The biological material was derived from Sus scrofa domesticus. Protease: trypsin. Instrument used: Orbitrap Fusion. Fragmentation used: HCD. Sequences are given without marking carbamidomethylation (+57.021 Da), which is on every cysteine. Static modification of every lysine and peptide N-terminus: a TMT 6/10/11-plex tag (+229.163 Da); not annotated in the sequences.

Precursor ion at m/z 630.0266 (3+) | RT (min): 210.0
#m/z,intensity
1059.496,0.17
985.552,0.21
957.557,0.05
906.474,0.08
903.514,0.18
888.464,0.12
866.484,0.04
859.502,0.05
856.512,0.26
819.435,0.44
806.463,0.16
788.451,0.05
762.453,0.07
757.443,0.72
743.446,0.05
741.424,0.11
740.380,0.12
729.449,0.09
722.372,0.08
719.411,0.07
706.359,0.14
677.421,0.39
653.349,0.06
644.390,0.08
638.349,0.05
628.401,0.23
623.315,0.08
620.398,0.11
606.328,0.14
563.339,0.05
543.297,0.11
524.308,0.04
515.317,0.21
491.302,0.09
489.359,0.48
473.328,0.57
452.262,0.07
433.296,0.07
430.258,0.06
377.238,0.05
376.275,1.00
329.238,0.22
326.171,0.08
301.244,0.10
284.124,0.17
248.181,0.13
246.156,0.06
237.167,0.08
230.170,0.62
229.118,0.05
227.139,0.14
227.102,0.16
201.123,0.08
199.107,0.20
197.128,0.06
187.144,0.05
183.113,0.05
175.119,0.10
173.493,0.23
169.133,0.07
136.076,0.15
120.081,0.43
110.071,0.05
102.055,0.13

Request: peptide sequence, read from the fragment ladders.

Since the precursor at m/z 630.0266 has charge 3+, its neutral mass is 1887.058 Da.

Starting from water plus a proton (19.018), the y series reads from the C-terminus:
y1 376.275: +357.257 = K(+229.16)
y2 489.359: +113.084 = L/I
y3 620.398: +131.039 = M
y4 677.421: +57.023 = G
y5 806.463: +129.042 = E
y6 903.514: +97.051 = P
Interval from the last y ion to the full peptide (MH+): 984.55 = unidentified residues

The b ladder begins at 1.007 (a proton) and is read from the N-terminus:
b1 329.238: +328.231 = V with the terminal +229.16
b2 515.317: +186.079 = W
b3 628.401: +113.084 = L/I
b4 757.443: +129.042 = E
b5 856.512: +99.069 = V
b6 985.552: +129.040 = E

VWLEVEPEGMLK matches; calculated mass 1887.058 Da. The mass differences alone cannot distinguish L from I.

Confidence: 0.99
Annotated peaks:
102.055  immonium E
199.107  int EP-CO
201.123  int EV-CO
227.102  int EP
229.118  int EV
230.170  intact tag
284.124  int PEG
301.244  a1+
326.171  int VEP
329.238  b1+
376.275  y1+
452.262  y6++
489.359  y2+
515.317  b2+
620.398  y3+
628.401  b3+
677.421  y4+
729.449  a4+
757.443  b4+
788.451  y5-H2O+
806.463  y5+
856.512  b5+
903.514  y6+
957.557  a6+
985.552  b6+